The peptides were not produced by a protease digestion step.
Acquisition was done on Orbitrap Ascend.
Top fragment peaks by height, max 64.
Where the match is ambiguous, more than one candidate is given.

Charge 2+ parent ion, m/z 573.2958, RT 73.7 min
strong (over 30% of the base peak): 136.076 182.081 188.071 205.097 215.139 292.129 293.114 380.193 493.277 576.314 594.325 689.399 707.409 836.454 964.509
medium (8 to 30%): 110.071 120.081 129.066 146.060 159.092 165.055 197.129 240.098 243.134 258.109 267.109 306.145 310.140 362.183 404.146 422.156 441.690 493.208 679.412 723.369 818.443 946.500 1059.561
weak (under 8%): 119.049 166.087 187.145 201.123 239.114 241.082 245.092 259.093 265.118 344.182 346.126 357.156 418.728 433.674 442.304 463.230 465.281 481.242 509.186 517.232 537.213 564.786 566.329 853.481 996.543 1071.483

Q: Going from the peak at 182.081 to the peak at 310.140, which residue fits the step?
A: The match is glutamine (Q): gap 128.059, residue mass 128.059.

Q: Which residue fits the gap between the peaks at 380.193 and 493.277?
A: Measured gap 113.084 versus residue mass 113.084: a match to leucine or isoleucine (L/I).

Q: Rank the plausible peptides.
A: HEIITLEQY
Estimated probability: 0.99

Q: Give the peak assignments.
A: 182.081 [y1], 310.140 [y2], 267.109 [b2], 380.193 [b3], 493.277 [b4], 594.325 [b5], 707.409 [b6], 836.454 [b7], 418.728 [b7(2+)], 964.509 [b8], 292.129 [y2-H2O], 293.114 [y2-NH3], 422.156 [y3-NH3], 362.183 [b3-H2O], 576.314 [b5-H2O], 689.399 [b6-H2O], 818.443 [b7-H2O], 946.500 [b8-H2O], 239.114 [a2], 465.281 [a4], 566.329 [a5], 679.412 [a6], 564.786 [parent-NH3(2+)], 187.145 [int. IT-CO], 197.129 [int. IT-H2O], 215.139 [int. IT], 240.098 [int. EQ-H2O], 243.134 [int. EI], 258.109 [int. EQ], 344.182 [int. TLE], 110.071 [H immonium], 136.076 [Y immonium]

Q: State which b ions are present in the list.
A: b2, b3, b4, b5, b6, b7 and b8.

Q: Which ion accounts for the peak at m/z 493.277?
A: The ion at m/z 493.277 is b4, corresponding to the first 4 residues (HEII), charge 1+.

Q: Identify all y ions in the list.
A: y1 and y2.